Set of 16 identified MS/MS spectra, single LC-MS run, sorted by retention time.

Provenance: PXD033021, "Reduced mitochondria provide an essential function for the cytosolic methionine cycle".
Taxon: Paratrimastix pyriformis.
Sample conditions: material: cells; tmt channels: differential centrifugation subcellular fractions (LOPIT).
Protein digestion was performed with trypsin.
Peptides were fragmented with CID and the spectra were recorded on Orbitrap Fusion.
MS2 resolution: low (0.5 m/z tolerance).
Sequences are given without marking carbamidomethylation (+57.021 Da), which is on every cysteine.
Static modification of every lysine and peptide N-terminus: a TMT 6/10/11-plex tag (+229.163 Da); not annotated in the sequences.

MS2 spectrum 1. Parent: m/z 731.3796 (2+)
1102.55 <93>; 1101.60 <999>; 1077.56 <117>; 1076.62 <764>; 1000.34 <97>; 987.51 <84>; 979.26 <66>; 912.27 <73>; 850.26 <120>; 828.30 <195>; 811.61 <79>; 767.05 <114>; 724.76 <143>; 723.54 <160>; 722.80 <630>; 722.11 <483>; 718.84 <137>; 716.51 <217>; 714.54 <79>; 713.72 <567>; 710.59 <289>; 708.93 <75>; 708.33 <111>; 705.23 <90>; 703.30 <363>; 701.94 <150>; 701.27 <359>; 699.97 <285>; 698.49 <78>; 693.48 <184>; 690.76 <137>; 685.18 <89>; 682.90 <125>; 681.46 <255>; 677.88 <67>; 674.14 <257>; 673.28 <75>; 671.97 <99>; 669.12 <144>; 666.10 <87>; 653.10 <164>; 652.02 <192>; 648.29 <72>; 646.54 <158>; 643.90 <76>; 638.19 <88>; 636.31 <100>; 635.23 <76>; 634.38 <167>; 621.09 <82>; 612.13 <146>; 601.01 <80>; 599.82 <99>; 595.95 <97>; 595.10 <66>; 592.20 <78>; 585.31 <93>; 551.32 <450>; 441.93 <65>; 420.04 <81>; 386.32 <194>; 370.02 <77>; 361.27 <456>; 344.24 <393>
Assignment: RPESEASDVSR
Probability correct: 99%
Close rivals: -
Elemental formula: C56[13C]4H101N18[15N]O23
Matched intensity: 38%
Protein: Uncharacterized protein (PAPYR_6455, A0ABQ8UFB6)
Residues: 52-62
Measured neutral mass: 1460.745 Da
Annotated peaks: 344.24 y3-NH3; 361.27 y3; 386.32 b1; 551.32 b8++; 634.38 y6; 635.23 y6 isotope; 681.46 b4-H2O; 722.80 parent-H2O++; 1076.62 y10; 1077.56 y10 isotope; 1101.60 b8; 1102.55 b8 isotope

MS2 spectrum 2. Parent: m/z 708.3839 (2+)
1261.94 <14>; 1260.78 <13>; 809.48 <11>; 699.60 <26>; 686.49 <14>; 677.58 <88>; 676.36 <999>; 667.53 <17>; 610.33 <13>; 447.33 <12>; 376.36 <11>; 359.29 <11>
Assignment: EM(+15.99)TAQYAK
Probability correct: 90%
Close rivals: -
Elemental formula: C56[13C]8H104N12[15N]2O19S
Matched intensity: 5%
Protein: Narbonolide/10-deoxymethynolide synthase PikA1 (PAPYR_8948, A0ABQ8U9J5)
Residues: 3290-3297
Measured neutral mass: 1414.753 Da
Annotated peaks: 376.36 y1; 447.33 y2; 610.33 y3; 699.60 parent-H2O++

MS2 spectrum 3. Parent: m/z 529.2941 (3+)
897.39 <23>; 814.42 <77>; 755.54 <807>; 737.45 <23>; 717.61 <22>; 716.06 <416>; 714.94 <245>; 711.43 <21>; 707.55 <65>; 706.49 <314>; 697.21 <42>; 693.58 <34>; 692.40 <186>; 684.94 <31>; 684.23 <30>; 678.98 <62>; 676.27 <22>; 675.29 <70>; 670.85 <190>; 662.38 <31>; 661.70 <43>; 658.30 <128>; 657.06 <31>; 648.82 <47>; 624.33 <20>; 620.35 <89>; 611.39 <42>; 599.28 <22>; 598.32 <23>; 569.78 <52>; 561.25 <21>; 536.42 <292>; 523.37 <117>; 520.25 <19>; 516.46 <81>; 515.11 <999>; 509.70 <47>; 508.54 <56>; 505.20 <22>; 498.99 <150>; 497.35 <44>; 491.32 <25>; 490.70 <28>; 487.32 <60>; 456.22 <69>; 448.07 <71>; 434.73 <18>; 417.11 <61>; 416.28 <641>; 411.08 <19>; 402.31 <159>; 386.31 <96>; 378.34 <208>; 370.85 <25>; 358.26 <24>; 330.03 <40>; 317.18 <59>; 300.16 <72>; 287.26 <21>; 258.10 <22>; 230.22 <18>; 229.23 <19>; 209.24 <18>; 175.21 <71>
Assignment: GVECRPPLTTAR
Probability correct: 99%
Close rivals: -
Elemental formula: C64[13C]4H117N20[15N]O20S
Matched intensity: 63%
Protein: Lysine--tRNA ligase (PAPYR_3512, A0ABQ8UMQ7)
Residues: 444-455
Measured neutral mass: 1584.860 Da
Annotated peaks: 175.21 y1; 287.26 b1; 378.34 y7++; 386.31 b2; 416.28 b5++; 487.32 a3; 497.35 b3-H2O; 515.11 b3; 523.37 parent-H2O+++; 536.42 y9++; 561.25 y5; 569.78 b8++; 620.35 b9++; 658.30 y6; 670.85 b10++; 675.29 b4; 676.27 b4 isotope; 706.49 b11++; 755.54 y7; 814.42 b5-NH3

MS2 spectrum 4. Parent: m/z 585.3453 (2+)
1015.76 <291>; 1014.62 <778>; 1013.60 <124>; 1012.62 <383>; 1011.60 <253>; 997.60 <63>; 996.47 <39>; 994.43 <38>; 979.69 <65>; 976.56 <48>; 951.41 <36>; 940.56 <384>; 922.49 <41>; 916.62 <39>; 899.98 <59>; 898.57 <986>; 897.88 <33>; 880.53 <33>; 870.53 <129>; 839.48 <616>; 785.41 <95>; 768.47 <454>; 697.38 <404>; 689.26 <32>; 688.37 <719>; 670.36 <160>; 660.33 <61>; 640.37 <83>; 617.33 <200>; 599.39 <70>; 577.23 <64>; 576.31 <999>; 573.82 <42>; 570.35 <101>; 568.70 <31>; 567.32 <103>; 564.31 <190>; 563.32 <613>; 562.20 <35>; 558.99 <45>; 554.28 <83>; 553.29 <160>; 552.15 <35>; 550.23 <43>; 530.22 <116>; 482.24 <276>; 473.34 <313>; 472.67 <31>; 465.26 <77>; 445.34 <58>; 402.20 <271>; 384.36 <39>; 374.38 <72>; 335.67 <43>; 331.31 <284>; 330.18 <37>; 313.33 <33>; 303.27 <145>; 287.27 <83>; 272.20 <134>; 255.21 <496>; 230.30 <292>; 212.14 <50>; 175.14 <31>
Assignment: TAAGSAPLPR
Probability correct: 99%
Close rivals: -
Elemental formula: C48[13C]4H89N14[15N]O15
Matched intensity: 57%
Protein: ATP-dependent RNA helicase RhlE (PAPYR_6451, A0ABQ8UGM7)
Residues: 1784-1793
Measured neutral mass: 1168.676 Da
Annotated peaks: 175.14 y1; 272.20 y2; 303.27 a1; 331.31 b1; 374.38 a2; 384.36 b2-H2O; 402.20 b2; 445.34 a3; 465.26 y4-NH3; 473.34 b3; 482.24 y4; 530.22 b4; 553.29 y5; 576.31 parent-H2O++; 599.39 b5-H2O; 617.33 b5; 640.37 y6; 670.36 b6-H2O; 688.37 b6; 689.26 b6 isotope; 697.38 y7; 768.47 y8; 785.41 b7; 839.48 y9; 870.53 a8; 880.53 b8-H2O; 898.57 b8

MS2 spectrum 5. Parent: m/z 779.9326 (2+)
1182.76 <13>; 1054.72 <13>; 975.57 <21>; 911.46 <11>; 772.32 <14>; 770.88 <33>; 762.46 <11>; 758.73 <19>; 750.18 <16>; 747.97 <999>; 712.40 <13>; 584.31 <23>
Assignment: M(+15.99)QASLAQPAGLAR
Probability correct: 90%
Close rivals: -
Elemental formula: C63[13C]4H116N19[15N]O20S
Matched intensity: 6%
Protein: NAD-dependent epimerase/dehydratase family protein (PAPYR_2414, A0ABQ8USP5)
Residues: 5594-5606
Measured neutral mass: 1557.851 Da
Annotated peaks: 584.31 y6; 770.88 parent-H2O++; 975.57 b7

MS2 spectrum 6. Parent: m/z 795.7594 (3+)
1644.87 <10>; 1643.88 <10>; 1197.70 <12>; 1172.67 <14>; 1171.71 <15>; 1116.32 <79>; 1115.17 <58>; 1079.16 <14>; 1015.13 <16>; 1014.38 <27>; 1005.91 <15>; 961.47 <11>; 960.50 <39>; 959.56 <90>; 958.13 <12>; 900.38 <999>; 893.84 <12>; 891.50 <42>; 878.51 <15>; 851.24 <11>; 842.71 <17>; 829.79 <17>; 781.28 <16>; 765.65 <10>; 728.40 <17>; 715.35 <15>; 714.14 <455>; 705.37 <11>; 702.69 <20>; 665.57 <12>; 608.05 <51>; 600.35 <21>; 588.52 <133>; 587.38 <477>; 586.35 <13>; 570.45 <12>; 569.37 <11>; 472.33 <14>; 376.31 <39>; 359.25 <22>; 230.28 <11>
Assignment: ELQQGCLRPDGTVDPNK
Probability correct: 99%
Close rivals: -
Elemental formula: C95[13C]8H171N27[15N]2O33S
Matched intensity: 83%
Protein: COP9 signalosome complex subunit 2 (PAPYR_6561, A0ABQ8UHK6)
Residues: 329-345
Measured neutral mass: 2384.256 Da
Annotated peaks: 359.25 b1; 376.31 y1; 587.38 y3; 588.52 y3 isotope; 600.35 b3; 608.05 b8++; 714.14 b10++; 728.40 b4; 900.38 b14++; 959.56 y7; 960.50 y7 isotope; 1014.38 y16++; 1171.71 y9; 1172.67 y9 isotope

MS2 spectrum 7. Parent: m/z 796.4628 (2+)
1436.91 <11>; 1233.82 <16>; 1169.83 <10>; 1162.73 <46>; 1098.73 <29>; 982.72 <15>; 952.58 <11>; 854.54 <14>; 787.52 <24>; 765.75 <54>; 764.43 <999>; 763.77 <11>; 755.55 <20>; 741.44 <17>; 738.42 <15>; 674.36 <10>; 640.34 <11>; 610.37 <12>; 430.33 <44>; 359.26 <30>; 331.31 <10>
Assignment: EAPLTIQSM(+15.99)K
Probability correct: 90%
Close rivals: -
Elemental formula: C64[13C]8H124N14[15N]2O21S
Matched intensity: 13%
Protein: Lupus La protein (PAPYR_6910, A0ABQ8UE43)
Residues: 178-187
Measured neutral mass: 1590.911 Da
Annotated peaks: 331.31 a1; 430.33 b2; 610.37 y3; 738.42 y4; 741.44 b5; 787.52 parent-H2O++; 854.54 b6; 1162.73 y8

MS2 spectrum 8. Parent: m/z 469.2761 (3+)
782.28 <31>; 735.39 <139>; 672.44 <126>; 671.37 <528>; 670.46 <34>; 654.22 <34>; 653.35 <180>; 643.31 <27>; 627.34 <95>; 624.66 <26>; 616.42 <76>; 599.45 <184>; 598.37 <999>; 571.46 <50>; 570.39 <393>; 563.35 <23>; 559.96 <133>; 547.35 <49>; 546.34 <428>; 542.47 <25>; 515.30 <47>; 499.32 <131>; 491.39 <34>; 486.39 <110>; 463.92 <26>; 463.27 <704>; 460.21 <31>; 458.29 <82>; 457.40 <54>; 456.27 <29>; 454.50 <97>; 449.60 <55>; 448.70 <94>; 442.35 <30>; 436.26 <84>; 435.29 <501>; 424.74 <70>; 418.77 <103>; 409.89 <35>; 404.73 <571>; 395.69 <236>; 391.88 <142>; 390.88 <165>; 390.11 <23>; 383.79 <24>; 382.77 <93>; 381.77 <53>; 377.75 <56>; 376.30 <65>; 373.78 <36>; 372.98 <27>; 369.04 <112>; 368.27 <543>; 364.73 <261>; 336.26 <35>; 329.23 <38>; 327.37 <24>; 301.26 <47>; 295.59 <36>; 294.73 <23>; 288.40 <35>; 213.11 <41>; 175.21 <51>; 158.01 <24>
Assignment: VLGATHYFLR
Probability correct: 99%
Close rivals: -
Elemental formula: C64[13C]4H105N16[15N]O15
Matched intensity: 68%
Protein: Ribosomal protein L1 (PAPYR_10299, A0ABQ8UA40)
Residues: 184-193
Measured neutral mass: 1404.806 Da
Annotated peaks: 175.21 y1; 301.26 a1; 329.23 b1; 336.26 b5++; 368.27 y5++; 395.69 b6-H2O++; 404.73 b6++; 418.77 y6++; 435.29 y3; 436.26 y3 isotope; 442.35 b2; 454.50 y7++; 463.27 parent-H2O+++; 486.39 b7++; 499.32 b3; 559.96 b8++; 570.39 b4; 571.46 b4 isotope; 598.37 y4; 599.45 y4 isotope; 616.42 b9++; 671.37 b5; 672.44 b5 isotope; 735.39 y5

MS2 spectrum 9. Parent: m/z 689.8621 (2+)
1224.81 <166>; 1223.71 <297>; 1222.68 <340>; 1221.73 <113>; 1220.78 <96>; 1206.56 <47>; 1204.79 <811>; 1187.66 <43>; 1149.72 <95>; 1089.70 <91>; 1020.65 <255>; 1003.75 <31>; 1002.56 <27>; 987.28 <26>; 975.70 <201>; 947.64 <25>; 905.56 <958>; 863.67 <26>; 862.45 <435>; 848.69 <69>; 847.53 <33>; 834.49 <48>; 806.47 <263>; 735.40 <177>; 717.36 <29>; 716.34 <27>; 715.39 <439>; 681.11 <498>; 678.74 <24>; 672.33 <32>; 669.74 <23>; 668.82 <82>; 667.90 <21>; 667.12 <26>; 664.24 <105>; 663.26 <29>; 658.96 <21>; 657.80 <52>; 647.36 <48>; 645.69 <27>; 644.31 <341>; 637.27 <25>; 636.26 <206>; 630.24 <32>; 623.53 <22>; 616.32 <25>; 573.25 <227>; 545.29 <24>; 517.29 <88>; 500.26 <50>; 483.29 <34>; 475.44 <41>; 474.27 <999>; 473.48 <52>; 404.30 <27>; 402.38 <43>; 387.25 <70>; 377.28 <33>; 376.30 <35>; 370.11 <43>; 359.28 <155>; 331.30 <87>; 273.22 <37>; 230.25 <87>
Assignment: EDVAAFLNDR
Probability correct: 99%
Close rivals: -
Elemental formula: C57[13C]4H96N15[15N]O20
Matched intensity: 74%
Protein: Alanine transaminase (PAPYR_3344, A0ABQ8UMD4)
Residues: 123-132
Measured neutral mass: 1377.710 Da
Annotated peaks: 273.22 y2-NH3; 331.30 a1; 359.28 b1; 387.25 y3-NH3; 404.30 y3; 474.27 b2; 475.44 b2 isotope; 500.26 y4-NH3; 517.29 y4; 545.29 a3; 573.25 b3; 616.32 a4; 644.31 b4; 647.36 y5-NH3; 664.24 y5; 681.11 parent-H2O++; 715.39 b5; 716.34 b5 isotope; 717.36 y6-H2O; 735.40 y6; 806.47 y7; 834.49 a6; 862.45 b6; 905.56 y8; 947.64 a7; 975.70 b7; 1002.56 y9-H2O; 1020.65 y9; 1089.70 b8; 1187.66 b9-NH3; 1204.79 b9

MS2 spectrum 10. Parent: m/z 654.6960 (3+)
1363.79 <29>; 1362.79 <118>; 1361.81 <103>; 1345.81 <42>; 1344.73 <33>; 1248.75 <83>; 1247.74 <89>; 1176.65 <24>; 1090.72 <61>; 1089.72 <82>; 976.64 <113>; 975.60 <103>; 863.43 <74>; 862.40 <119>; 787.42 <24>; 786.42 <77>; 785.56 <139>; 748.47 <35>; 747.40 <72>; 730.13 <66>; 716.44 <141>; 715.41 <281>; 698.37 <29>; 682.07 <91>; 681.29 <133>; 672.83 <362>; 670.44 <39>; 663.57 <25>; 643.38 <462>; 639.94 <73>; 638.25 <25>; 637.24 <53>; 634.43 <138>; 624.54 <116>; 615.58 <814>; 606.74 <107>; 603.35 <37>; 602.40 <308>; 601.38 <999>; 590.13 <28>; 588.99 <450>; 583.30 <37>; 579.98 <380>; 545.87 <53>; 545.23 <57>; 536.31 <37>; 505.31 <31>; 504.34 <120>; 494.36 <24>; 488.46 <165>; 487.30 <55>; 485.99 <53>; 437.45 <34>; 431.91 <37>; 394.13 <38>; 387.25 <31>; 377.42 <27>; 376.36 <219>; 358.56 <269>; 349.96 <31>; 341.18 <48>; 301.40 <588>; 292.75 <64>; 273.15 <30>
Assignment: EFQLDLNSANPQK
Probability correct: 99%
Close rivals: -
Elemental formula: C81[13C]8H142N20[15N]2O27
Matched intensity: 74%
Protein: Adaptor protein complex 1/2 (AP-1/2) (PAPYR_2423, A0ABQ8UQC8)
Residues: 18-30
Measured neutral mass: 1961.066 Da
Annotated peaks: 301.40 y3++; 358.56 y4++; 376.36 y1; 377.42 y1 isotope; 437.45 y6++; 487.30 y2-NH3; 488.46 b6++; 494.36 y7++; 504.34 y2; 505.31 y2 isotope; 536.31 b7-H2O++; 545.23 b7++; 579.98 b8-H2O++; 588.99 b8++; 601.38 y3; 602.40 y3 isotope; 615.58 b9-H2O++; 624.54 b9++; 634.43 b3; 681.29 b10++; 698.37 y4-NH3; 715.41 y4; 716.44 y4 isotope; 730.13 b11++; 747.40 b4; 748.47 b4 isotope; 862.40 b5; 863.43 b5 isotope; 975.60 b6; 1089.72 b7; 1090.72 b7 isotope; 1176.65 b8; 1247.74 b9; 1248.75 b9 isotope; 1344.73 b10-NH3; 1361.81 b10

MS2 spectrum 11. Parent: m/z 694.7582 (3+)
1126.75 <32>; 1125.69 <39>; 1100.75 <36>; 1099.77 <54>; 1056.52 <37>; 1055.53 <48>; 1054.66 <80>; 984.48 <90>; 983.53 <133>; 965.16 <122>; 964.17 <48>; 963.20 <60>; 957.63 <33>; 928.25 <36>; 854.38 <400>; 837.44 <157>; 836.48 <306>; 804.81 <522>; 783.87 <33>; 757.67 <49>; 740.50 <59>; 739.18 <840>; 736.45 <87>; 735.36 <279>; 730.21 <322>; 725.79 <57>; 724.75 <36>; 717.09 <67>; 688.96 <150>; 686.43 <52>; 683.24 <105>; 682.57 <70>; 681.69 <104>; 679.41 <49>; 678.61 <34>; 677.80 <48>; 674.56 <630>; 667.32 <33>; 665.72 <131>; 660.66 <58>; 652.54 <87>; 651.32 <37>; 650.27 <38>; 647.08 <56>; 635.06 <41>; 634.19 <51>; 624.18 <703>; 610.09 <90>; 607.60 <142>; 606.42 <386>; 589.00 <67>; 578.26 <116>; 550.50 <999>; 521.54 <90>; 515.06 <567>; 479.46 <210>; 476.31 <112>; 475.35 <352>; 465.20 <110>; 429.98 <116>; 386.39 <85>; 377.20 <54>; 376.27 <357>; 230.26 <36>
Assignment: KIASVAAFTEMVK
Probability correct: 99%
Close rivals: -
Elemental formula: C87[13C]12H167N18[15N]3O24S
Matched intensity: 77%
Protein: Large subunit ribosomal protein L38e (PAPYR_7711, A0ABQ8UC90)
Residues: 4-16
Measured neutral mass: 2081.253 Da
Annotated peaks: 376.27 y1; 377.20 y1 isotope; 386.39 b3++; 429.98 b4++; 475.35 y2; 476.31 y2 isotope; 479.46 b5++; 515.06 b6++; 550.50 b7++; 606.42 y3; 607.60 y3 isotope; 624.18 b8++; 674.56 b9++; 688.96 parent-H2O+++; 735.36 y4; 736.45 y4 isotope; 739.18 b10++; 804.81 b11++; 836.48 y5; 837.44 y5 isotope; 854.38 b12++; 957.63 b5; 983.53 y6; 984.48 y6 isotope; 1054.66 y7; 1055.53 y7 isotope; 1099.77 b7; 1100.75 b7 isotope; 1125.69 y8; 1126.75 y8 isotope

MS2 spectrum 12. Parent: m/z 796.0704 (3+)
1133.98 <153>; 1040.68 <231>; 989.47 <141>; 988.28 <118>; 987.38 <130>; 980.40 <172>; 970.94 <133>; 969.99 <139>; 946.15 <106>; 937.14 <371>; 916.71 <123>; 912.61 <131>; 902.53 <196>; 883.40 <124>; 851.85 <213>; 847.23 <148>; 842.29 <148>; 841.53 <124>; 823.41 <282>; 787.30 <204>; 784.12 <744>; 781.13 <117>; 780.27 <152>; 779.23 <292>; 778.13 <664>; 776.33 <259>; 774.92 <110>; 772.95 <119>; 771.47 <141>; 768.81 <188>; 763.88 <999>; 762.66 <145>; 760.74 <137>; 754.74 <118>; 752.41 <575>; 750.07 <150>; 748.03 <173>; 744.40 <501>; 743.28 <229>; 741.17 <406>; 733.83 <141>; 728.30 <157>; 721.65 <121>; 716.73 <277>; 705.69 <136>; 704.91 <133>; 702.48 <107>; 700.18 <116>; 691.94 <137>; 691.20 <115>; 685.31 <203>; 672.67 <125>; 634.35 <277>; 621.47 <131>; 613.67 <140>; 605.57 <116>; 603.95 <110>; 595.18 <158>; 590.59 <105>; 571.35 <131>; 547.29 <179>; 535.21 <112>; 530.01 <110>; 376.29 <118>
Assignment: QLQELAQTSGFAAAGTSSSTTT
Probability correct: 90%
Close rivals: -
Elemental formula: C97[13C]4H165N26[15N]O39
Matched intensity: 25%
Protein: Multidrug resistance-associated protein (PAPYR_4396, A0ABQ8UQM7)
Residues: 1464-1485
Measured neutral mass: 2385.189 Da
Annotated peaks: 571.35 a3 or b8++; 716.73 b11++; 728.30 b4; 741.17 y8; 752.41 b12++; 823.41 b14++ or b5-H2O; 841.53 b5; 851.85 b15++; 883.40 y10; 902.53 b16++; 937.14 b17-H2O++; 946.15 b17++; 989.47 b18++; 1133.98 b21++

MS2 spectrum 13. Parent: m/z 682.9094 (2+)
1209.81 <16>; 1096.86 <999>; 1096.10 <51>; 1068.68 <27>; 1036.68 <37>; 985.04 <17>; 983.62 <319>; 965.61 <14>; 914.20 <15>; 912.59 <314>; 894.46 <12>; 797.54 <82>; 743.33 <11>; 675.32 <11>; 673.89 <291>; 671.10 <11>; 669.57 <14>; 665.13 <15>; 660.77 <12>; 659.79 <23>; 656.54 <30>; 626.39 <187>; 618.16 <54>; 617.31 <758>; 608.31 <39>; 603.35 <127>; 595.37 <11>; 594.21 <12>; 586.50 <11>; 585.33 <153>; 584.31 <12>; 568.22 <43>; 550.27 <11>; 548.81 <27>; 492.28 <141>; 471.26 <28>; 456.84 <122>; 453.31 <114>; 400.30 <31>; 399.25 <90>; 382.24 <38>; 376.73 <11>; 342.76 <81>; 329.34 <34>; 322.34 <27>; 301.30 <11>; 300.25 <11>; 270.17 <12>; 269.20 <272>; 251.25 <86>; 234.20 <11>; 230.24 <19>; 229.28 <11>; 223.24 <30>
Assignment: VAANVLDALHL
Probability correct: 99%
Close rivals: -
Elemental formula: C59[13C]4H106N15[15N]O17
Matched intensity: 73%
Protein: urocanate hydratase (PAPYR_5116, A0ABQ8UQS3)
Residues: 669-679
Measured neutral mass: 1363.804 Da
Annotated peaks: 251.25 y2-H2O; 269.20 y2; 329.34 b1; 400.30 b2; 453.31 y4 or b3-H2O; 471.26 b3; 585.33 b4; 586.50 b4 isotope; 617.31 b10++; 656.54 a5; 673.89 parent-H2O++; 797.54 b6; 912.59 b7; 983.62 b8; 1036.68 y10; 1068.68 a9; 1096.86 b9

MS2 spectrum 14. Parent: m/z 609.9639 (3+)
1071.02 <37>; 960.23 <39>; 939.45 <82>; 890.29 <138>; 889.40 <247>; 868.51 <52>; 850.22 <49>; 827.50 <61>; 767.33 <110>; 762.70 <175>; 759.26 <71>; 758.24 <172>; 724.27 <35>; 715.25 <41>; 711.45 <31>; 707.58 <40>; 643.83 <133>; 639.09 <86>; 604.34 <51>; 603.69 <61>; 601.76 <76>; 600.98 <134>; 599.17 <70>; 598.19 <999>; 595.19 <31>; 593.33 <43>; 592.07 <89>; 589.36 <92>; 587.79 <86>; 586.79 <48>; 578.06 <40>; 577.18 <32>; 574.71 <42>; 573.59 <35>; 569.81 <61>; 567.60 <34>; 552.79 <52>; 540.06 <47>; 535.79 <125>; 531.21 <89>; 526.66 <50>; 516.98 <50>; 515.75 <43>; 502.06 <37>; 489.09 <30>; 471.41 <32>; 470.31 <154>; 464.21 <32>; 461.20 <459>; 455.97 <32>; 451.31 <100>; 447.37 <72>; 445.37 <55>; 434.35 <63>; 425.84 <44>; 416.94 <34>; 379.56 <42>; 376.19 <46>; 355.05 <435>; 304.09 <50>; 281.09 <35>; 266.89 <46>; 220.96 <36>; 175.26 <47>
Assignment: YFVQTAMCFFER
Probability correct: 99%
Close rivals: -
Elemental formula: C82[13C]4H123N18[15N]O21S2
Matched intensity: 55%
Protein: Ubiquitin hydrolase (PAPYR_2143, A0ABQ8UTZ8)
Residues: 166-177
Measured neutral mass: 1826.870 Da
Annotated peaks: 304.09 y2; 379.56 y5++; 451.31 y3; 461.20 b6-H2O++; 470.31 b6++; 531.21 y8++; 535.79 b7++; 595.19 y9++; 598.19 y4; 599.17 y4 isotope; 758.24 y5; 759.26 y5 isotope; 762.70 b10++; 767.33 b4; 827.50 b11++; 868.51 b5; 889.40 y6; 890.29 y6 isotope; 939.45 b6; 960.23 y7

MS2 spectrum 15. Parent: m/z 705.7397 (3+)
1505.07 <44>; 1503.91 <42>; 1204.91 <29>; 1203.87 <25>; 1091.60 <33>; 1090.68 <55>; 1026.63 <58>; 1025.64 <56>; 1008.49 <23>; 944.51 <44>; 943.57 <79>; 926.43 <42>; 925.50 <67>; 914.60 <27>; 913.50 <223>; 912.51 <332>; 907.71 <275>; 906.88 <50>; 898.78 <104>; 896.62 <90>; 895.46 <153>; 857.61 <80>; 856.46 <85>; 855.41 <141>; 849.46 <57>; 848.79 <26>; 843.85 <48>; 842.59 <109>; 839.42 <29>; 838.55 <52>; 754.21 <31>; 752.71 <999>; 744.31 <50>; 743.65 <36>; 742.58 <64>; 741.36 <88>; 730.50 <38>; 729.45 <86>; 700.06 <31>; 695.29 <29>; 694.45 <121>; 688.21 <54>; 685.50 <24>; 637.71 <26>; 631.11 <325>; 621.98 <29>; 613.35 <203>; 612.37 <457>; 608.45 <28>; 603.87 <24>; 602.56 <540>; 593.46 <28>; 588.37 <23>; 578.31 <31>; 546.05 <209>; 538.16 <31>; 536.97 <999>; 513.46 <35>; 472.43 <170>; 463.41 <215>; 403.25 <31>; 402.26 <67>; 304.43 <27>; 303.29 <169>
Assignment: LESAVLTFLGNEPLVQR
Probability correct: 99%
Close rivals: -
Elemental formula: C93[13C]4H160N23[15N]O28
Matched intensity: 79%
Protein: Uncharacterized protein (PAPYR_2431, A0ABQ8UTG7)
Residues: 280-296
Measured neutral mass: 2114.197 Da
Annotated peaks: 303.29 y2; 402.26 y3; 472.43 b2 or b7++; 513.46 y9++; 536.97 b8-H2O++; 546.05 b8++; 593.46 b9-H2O++; 602.56 b9++; 612.37 y5; 613.35 y5 isotope; 621.98 b10-H2O++; 631.11 b10++; 729.45 b5; 730.50 b5 isotope; 741.36 y6; 752.71 b12++; 838.55 y7-NH3; 839.42 y7-NH3 isotope; 842.59 b6; 855.41 y7; 856.46 y7 isotope; 895.46 y8-NH3; 896.62 y8-NH3 isotope; 912.51 y8; 913.50 y8 isotope; 925.50 b7-H2O; 926.43 b7-H2O isotope; 943.57 b7; 944.51 b7 isotope; 1025.64 y9; 1090.68 b8; 1091.60 b8 isotope; 1203.87 b9; 1503.91 b12; 1505.07 b12 isotope

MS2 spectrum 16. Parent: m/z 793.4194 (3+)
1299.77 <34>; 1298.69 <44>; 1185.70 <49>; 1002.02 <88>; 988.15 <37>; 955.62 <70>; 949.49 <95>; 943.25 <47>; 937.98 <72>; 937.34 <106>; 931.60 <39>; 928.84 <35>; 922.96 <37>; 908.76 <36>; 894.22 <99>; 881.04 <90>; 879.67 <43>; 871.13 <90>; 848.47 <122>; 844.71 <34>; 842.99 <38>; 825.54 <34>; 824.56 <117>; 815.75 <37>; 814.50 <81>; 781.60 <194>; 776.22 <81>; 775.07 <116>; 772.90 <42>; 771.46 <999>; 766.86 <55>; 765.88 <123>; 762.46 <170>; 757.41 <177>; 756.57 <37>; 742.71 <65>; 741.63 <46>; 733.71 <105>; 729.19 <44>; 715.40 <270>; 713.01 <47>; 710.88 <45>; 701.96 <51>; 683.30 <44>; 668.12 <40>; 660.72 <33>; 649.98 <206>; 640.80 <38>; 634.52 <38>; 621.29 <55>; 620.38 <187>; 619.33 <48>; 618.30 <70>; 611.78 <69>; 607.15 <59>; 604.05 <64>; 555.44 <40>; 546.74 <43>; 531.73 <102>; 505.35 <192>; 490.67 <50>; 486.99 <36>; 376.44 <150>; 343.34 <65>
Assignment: IPSLDSLDDLMTDLDEK
Probability correct: 99%
Close rivals: -
Elemental formula: C97[13C]8H174N20[15N]2O37S
Matched intensity: 38%
Protein: Interferon-related developmental regulator N-terminal domain-containing protein (PAPYR_4006, A0ABQ8UL64)
Residues: 49-65
Measured neutral mass: 2377.236 Da
Annotated peaks: 343.34 b1; 376.44 y1; 505.35 y2; 620.38 y3; 621.29 y3 isotope; 649.98 b10++; 715.40 b11++ or y4-H2O; 765.88 b12++; 814.50 a6 or b13-H2O++; 824.56 b6-H2O; 825.54 b6-H2O isotope; 848.47 y5; 871.13 b14-H2O++; 931.60 y6-H2O; 937.34 b15++; 949.49 y6; 955.62 b7; 1002.02 b16++; 1185.70 b9; 1298.69 b10; 1299.77 b10 isotope